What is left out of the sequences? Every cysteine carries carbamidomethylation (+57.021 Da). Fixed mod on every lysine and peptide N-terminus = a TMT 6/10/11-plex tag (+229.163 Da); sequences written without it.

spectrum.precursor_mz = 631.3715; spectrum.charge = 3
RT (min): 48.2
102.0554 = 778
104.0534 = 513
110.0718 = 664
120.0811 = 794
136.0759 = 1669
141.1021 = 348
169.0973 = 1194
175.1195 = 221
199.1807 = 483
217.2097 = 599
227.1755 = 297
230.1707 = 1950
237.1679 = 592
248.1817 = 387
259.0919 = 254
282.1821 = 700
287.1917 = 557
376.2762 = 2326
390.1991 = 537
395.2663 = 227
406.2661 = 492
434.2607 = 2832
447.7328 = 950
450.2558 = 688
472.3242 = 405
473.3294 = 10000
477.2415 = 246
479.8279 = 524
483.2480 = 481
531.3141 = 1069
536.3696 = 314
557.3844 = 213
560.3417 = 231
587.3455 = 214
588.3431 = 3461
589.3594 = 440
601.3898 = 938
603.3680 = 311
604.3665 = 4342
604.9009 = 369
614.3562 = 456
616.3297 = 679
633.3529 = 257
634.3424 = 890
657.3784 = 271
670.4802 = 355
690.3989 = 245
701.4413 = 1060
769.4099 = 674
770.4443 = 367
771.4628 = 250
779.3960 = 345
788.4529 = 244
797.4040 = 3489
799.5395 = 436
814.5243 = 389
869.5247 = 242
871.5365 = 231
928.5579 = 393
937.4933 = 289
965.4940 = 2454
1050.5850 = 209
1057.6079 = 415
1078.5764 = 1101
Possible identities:
1. GYPSYPALIIDPK (confidence 0.99)
Formula: C85[13C]8H144N16[15N]2O23 | Theoretical neutral mass: 1891.0861 Da | Explained intensity: 55% | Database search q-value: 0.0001 | Stretches of unproven order: P3-S4, P6-A7, I10-D11
Ion assignments:
102.0554 = 778 ?
104.0534 = 513 ?
110.0718 = 664 ?
120.0811 = 794 ?
136.0759 = 1669 imm. Y
141.1021 = 348 int. PA-CO
169.0973 = 1194 int. PA
175.1195 = 221 ?
199.1807 = 483 int. LI-CO
217.2097 = 599 ?
227.1755 = 297 int. LI
230.1707 = 1950 whole tag
237.1679 = 592 y2 2+
248.1817 = 387 ?
259.0919 = 254 ?
282.1821 = 700 int. PAL
287.1917 = 557 b1
376.2762 = 2326 y1
390.1991 = 537 ?
395.2663 = 227 int. PALI
406.2661 = 492 ?
434.2607 = 2832 ?
447.7328 = 950 ?
450.2558 = 688 b2
472.3242 = 405 ?
473.3294 = 10000 y2
477.2415 = 246 ?
479.8279 = 524 ?
483.2480 = 481 ?
531.3141 = 1069 ?
536.3696 = 314 ?
557.3844 = 213 ?
560.3417 = 231 ?
587.3455 = 214 ?
588.3431 = 3461 ?
589.3594 = 440 ?
601.3898 = 938 ?
603.3680 = 311 ?
604.3665 = 4342 ?
604.9009 = 369 ?
614.3562 = 456 ?
616.3297 = 679 b4-H2O
633.3529 = 257 ?
634.3424 = 890 b4
657.3784 = 271 ?
670.4802 = 355 ?
690.3989 = 245 ?
701.4413 = 1060 y4
769.4099 = 674 a5
770.4443 = 367 ?
771.4628 = 250 ?
779.3960 = 345 b5-H2O
788.4529 = 244 ?
797.4040 = 3489 b5
799.5395 = 436 ?
814.5243 = 389 y5
869.5247 = 242 ?
871.5365 = 231 ?
928.5579 = 393 ?
937.4933 = 289 a7
965.4940 = 2454 b7
1050.5850 = 209 a8
1057.6079 = 415 ?
1078.5764 = 1101 b8

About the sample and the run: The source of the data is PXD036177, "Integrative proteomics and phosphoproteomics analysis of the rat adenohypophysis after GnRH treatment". The biological source of the sample is Rattus norvegicus. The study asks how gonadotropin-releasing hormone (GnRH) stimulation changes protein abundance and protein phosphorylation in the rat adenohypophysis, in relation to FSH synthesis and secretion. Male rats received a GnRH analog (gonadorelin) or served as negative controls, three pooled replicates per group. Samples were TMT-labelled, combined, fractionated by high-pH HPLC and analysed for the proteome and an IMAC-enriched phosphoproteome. Sample details: material: adenohypophysis; multiplexed conditions: negative control and GnRH (gonadorelin) treated. Proteins were digested with trypsin. MS/MS on Q Exactive HF, fragmentation by HCD.